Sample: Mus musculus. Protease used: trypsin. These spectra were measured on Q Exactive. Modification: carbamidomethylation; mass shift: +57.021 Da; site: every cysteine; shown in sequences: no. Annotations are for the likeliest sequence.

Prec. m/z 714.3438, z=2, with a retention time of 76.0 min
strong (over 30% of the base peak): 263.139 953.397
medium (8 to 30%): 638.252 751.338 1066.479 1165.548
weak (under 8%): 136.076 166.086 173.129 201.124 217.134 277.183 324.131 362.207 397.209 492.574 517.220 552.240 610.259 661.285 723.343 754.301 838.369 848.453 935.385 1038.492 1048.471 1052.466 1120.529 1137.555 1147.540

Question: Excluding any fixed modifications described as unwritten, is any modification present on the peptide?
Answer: Negative.

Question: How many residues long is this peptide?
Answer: 13 residues in total.

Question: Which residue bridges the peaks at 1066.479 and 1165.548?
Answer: With a residue mass of 99.068, valine (V) matches the gap of 99.069.

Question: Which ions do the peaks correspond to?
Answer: y1 (166.086), internal LS-CO (173.129), internal LS (201.124), y2 (263.139), internal EGH (324.131), y3 (362.207), a6 (610.259), b6 (638.252), a7 (723.343), b7 (751.338), b8 (838.369), b9-H2O (935.385), b9 (953.397), a10 (1038.492), b10-H2O (1048.471), b10 (1066.479), a11 (1137.555), b11-H2O (1147.540), b11 (1165.548)

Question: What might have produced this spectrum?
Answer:
- AQDEGHLSDIVPF (almost certain, 99%)